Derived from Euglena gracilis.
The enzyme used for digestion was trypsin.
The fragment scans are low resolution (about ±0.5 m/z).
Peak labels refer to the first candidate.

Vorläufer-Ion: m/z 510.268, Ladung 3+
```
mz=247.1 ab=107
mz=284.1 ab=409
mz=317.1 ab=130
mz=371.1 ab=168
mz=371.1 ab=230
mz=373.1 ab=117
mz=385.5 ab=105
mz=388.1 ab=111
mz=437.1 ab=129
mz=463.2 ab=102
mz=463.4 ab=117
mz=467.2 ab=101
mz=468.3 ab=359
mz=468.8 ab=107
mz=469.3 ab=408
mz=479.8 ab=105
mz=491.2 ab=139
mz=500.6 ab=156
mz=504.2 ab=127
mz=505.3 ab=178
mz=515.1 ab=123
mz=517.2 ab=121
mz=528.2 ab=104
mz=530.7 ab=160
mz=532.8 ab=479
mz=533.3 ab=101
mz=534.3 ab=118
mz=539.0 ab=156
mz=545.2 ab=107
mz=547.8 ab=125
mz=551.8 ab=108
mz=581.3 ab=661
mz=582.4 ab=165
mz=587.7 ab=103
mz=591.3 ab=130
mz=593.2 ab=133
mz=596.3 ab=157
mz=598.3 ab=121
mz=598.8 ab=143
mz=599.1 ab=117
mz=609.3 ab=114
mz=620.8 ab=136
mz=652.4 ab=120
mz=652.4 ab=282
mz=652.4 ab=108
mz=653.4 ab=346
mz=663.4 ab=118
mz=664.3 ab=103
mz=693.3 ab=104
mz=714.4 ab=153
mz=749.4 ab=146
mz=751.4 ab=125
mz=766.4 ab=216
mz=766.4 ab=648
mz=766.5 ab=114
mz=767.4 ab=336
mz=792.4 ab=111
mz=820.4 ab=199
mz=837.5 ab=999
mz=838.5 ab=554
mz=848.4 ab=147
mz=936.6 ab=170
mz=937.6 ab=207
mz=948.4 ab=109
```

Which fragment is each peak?
837.5 = y8; 581.3 = y5; 766.4 = y7; 838.5 = y8 M+1; 532.8 = y11²⁺; 284.1 = y2; 469.3 = y9²⁺; 468.3 = y4; 652.4 = y6; 936.6 = y9; 582.4 = y5 M+1; 598.8 = y12²⁺; 593.2 = b6; 437.1 = a4; 948.4 = b10

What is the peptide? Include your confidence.
EFGMGAVANALALHK, probability 0.99

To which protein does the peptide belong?
transketolase (A6YAZ5), residues 571 to 585; it is shared, with other genes numbering 1.

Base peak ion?
Peak at m/z 837.5, assigned y8: the last 8 residues (ANALALHK), charge 1+.